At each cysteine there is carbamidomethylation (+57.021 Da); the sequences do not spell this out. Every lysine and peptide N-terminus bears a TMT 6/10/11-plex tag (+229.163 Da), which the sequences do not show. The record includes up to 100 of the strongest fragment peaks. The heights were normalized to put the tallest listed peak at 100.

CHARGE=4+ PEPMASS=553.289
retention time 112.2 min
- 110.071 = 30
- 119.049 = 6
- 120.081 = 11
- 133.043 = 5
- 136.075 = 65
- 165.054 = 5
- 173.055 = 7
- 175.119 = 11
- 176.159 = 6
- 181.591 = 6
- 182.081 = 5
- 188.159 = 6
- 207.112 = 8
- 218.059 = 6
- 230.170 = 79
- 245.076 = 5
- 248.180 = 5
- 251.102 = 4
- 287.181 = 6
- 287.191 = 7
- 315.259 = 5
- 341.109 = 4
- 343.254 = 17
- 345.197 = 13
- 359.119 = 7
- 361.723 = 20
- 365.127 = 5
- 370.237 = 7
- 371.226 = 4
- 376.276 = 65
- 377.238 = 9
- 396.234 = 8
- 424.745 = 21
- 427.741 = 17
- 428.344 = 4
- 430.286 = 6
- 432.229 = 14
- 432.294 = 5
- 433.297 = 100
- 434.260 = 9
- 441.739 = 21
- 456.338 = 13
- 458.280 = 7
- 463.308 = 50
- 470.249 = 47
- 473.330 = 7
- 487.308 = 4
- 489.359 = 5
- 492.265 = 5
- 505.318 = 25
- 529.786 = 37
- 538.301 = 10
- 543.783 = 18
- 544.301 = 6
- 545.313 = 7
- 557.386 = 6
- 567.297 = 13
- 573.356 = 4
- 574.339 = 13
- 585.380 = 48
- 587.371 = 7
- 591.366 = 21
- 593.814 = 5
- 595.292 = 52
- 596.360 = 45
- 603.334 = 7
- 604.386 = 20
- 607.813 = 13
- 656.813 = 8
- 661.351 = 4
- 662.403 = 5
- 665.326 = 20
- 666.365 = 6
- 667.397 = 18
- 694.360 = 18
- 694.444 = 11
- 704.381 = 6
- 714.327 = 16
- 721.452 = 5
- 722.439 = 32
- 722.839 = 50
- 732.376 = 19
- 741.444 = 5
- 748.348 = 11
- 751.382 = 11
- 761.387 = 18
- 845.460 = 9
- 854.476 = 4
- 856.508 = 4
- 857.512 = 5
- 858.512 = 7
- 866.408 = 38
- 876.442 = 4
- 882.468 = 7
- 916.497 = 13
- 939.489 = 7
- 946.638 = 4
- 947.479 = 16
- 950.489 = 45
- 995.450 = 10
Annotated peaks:
m/z 110.071: Imm-H
m/z 120.081: Imm-F
m/z 133.043: Imm-C(cam)
m/z 136.075: Imm-Y
m/z 218.059: int. CG
m/z 230.170: cleaved tag
m/z 315.259: a1
m/z 343.254: b1
m/z 359.119: int. QDD
m/z 361.723: b4++
m/z 365.127: int. CGF
m/z 376.276: y1
m/z 428.344: a2
m/z 433.297: y2
m/z 441.739: b5++
m/z 456.338: b2
m/z 470.249: b6++
m/z 543.783: b7++
m/z 557.386: a3
m/z 585.380: b3
m/z 596.360: y3
m/z 607.813: b8++
m/z 656.813: b9-NH3++
m/z 665.326: b9++
m/z 667.397: y4
m/z 694.444: a4
m/z 714.327: b10-NH3++
m/z 722.439: b4
m/z 722.839: b10++
m/z 854.476: a5
m/z 882.468: b5
m/z 939.489: b6
Leading candidate: LIEHCGFQDDVAYGK
Match probability: 99%
PTMs: only the fixed ones
Formula: C93[13C]8H154N22[15N]2O29S
Theoretical neutral mass: 2209.1243 Da
Matched intensity: 51%
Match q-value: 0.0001
Protein match: Unconventional myosin-Id (MYO1D, A0A0B8RTG1)
Residues: 662-676
Measured neutral mass: 2209.127 Da
Stretches of unproven order: none

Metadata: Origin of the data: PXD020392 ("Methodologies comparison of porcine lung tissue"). Species of origin: Sus scrofa domesticus. The sample: material: lung tissue; tmt mix: control and hydrogen sulfide inhalation lung samples; fraction: fraction 4. Proteolysis: trypsin. Setup: Orbitrap Fusion Lumos, HCD.